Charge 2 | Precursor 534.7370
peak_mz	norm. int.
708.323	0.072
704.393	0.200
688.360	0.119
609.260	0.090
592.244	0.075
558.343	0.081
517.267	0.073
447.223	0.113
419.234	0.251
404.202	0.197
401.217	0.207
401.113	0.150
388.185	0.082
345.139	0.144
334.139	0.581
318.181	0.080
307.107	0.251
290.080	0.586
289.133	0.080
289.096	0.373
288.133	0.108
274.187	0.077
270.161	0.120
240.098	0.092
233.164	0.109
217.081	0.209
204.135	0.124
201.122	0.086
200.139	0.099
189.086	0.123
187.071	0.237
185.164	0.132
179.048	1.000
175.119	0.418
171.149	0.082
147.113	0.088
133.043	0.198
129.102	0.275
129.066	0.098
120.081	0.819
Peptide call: EGFIVSEQC[+57.0215], 0.98
Modified residues: carbamidomethylation on C9 | Elemental formula: C45H69N11O17S | Intensity explained: 57% | Cleavages seen: 5 of 8 | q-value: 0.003 | Organism: Homo sapiens | Measured neutral mass: 1067.459 Da
Labelled peaks:
m/z 120.081: imm. F
m/z 133.043: imm. C(cam)
m/z 179.048: y1
m/z 187.071: b2
m/z 189.086: int. SE-CO
m/z 217.081: int. SE
m/z 289.096: y2-H2O
m/z 290.080: y2-NH3
m/z 307.107: y2
m/z 318.181: int. GFI
m/z 334.139: b3
m/z 345.139: int. SEQ
m/z 447.223: b4

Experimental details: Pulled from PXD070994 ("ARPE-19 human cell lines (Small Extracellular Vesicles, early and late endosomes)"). Material from Homo sapiens was analysed. Experimental condition: strain: ARPE-19; material: late endosomes; genotype: wild type. Proteins were subjected to digestion with trypsin. MS/MS acquired on Q Exactive HF.